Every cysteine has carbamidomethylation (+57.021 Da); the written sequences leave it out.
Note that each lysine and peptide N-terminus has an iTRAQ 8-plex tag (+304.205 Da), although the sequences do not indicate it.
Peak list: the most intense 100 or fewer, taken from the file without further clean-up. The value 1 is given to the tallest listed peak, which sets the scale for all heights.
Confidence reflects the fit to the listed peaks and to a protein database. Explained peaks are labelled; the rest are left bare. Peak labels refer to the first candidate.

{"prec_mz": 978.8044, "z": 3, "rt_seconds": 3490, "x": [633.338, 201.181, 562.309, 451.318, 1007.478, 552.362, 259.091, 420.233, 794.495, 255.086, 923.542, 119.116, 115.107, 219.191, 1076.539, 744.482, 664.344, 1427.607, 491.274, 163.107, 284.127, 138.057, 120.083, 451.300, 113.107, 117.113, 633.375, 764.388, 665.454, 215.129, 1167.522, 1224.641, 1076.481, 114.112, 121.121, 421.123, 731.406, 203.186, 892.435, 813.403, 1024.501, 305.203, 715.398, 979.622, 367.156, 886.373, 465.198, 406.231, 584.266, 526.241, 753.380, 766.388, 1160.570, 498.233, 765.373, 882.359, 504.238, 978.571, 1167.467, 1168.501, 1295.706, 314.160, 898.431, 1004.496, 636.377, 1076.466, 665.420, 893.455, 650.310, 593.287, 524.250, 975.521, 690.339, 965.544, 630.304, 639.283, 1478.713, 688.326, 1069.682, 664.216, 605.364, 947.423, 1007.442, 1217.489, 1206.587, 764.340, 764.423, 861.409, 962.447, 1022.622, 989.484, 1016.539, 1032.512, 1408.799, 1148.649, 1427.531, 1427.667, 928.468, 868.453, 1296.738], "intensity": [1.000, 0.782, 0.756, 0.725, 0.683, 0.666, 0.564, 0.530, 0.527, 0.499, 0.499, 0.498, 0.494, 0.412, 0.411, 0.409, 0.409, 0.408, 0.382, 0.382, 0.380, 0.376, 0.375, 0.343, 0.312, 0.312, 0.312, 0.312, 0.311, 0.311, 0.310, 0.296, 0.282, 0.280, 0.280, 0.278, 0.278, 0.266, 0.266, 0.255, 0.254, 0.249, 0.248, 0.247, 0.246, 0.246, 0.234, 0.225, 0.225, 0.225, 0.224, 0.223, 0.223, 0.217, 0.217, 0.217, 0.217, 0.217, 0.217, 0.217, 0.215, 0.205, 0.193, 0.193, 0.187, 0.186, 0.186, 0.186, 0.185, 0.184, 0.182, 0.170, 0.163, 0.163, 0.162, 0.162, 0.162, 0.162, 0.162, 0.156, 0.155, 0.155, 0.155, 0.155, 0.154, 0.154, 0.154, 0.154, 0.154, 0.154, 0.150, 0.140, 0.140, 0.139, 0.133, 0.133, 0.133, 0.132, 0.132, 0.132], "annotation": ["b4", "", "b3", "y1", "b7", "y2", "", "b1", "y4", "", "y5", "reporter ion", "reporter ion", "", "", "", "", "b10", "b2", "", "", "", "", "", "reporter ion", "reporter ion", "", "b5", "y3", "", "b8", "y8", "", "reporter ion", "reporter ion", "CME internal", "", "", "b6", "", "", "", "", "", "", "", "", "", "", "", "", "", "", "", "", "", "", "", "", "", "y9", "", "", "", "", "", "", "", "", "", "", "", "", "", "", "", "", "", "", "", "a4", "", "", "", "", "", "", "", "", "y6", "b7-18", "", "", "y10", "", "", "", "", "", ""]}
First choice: DAAAMQDCMEVLADSVEELTK
Estimated confidence: 99%
Modifications: only the fixed ones | Elemental formula: C108[13C]14H204N30[15N]2O44S3 | Mass error: -12.5 ppm | Neutral mass: 2933.391 Da | Order not shown by the fragments: M9-E10, D14-S15

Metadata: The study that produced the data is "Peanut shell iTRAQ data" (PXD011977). Species sampled: Arachis hypogaea. Recorded for this sample: run type: fraction series; material: shell; extract: high-pH reversed-phase peptide fraction; itraq channels: mixed treatment conditions. Digestion was done with trypsin. Data acquired on TripleTOF 5600.